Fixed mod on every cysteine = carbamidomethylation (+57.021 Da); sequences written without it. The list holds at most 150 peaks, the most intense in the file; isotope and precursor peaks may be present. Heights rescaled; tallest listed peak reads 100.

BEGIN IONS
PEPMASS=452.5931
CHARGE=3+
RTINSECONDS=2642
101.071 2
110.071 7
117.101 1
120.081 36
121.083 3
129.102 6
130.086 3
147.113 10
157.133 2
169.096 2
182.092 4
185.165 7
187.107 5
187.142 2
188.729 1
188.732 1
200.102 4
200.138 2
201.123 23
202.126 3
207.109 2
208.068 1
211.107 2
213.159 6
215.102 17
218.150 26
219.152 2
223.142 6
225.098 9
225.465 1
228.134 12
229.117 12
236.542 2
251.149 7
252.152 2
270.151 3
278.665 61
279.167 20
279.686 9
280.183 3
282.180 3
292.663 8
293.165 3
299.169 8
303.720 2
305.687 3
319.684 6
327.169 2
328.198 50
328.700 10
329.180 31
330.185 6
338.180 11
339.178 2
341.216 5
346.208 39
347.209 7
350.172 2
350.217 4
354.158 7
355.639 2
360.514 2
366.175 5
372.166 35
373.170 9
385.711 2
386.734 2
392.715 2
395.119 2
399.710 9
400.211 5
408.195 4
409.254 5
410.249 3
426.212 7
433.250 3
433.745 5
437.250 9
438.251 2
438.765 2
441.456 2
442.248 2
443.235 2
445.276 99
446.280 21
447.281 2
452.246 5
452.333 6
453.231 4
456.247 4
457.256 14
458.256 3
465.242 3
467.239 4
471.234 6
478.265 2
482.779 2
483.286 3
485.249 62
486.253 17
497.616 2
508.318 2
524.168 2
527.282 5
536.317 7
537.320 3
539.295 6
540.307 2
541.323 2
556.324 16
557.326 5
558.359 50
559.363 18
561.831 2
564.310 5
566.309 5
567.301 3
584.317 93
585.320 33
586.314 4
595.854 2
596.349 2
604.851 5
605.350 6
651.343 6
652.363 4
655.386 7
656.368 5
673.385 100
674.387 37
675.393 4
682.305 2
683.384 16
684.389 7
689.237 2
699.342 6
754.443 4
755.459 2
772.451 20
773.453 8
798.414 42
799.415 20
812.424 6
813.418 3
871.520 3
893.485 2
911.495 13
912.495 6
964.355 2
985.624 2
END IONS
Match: FSHLVVDLVQAK (0.99)
Modifications: none; Molecular formula: C63H102N16O17; Error: -2.5 ppm; Observed mass: 1354.757 Da; Order not fixed by the main ion series: S2-H3
Explained peaks: 147.113 = y1 +K, 218.150 = y2 +A, 346.208 = y3 +Q, 445.276 = y4 +V, 223.142 = y4^2, 558.359 = y5 +L, 279.686 = y5^2, 673.385 = y6 +D, 772.451 = y7 +V, 386.734 = y7^2, 871.520 = y8 +V, 604.851 = y11^2 +SHL, 372.166 = b3 +FSH, 485.249 = b4 +L, 584.317 = b5 +V, 292.663 = b5^2, 683.384 = b6 +V, 798.414 = b7 +D, 399.710 = b7^2, 911.495 = b8 +L, 456.247 = b8^2, 129.102 = y1-18, 130.086 = y1-17, 200.138 = y2-18, 201.123 = y2-17, 328.198 = y3-18, 329.180 = y3-17, 754.443 = y7-18, 354.158 = b3-18, 467.239 = b4-18, 566.309 = b5-18, 893.485 = b8-18, 207.109 = a2, 457.256 = a4, 556.324 = a5, 655.386 = a6, 185.165 = int. LV-28, 187.107 = int. VD-28, 200.102 = int. QA, 213.159 = int. LV, 215.102 = int. VD, 225.098 = int. SH, 228.134 = int. VQ, 229.117 = int. DL, 251.149 = int. HL, 299.169 = int. VQA, 338.180 = int. SHL, 341.216 = int. LVQ, 350.217 = int. HLV, 437.250 = int. SHLV, 101.071 = immonium Q, 110.071 = immonium H, 120.081 = immonium F, 121.083 = immonium F M+1, 202.126 = y2-17 M+1, 219.152 = y2 M+1, 252.152 = int. HL M+1, 293.165 = b5^2 M+1, 330.185 = y3-17 M+1, 347.209 = y3 M+1, 373.170 = b3 M+1, 400.211 = b7^2 M+1, 438.251 = int. SHLV M+1, 446.280 = y4 M+1, 447.281 = y4 M+2, 458.256 = a4 M+1, 486.253 = b4 M+1, 557.326 = a5 M+1, 559.363 = y5 M+1, 585.320 = b5 M+1, 605.350 = y11^2 M+1, 674.387 = y6 M+1, 675.393 = y6 M+2, 684.389 = b6 M+1, 773.453 = y7 M+1, 799.415 = b7 M+1, 912.495 = b8 M+1

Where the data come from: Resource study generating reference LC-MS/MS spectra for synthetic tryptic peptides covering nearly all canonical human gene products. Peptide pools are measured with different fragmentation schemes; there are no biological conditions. Sample conditions: run type: standard. The fragmentation method was HCD. These are synthetic peptides, not a digest.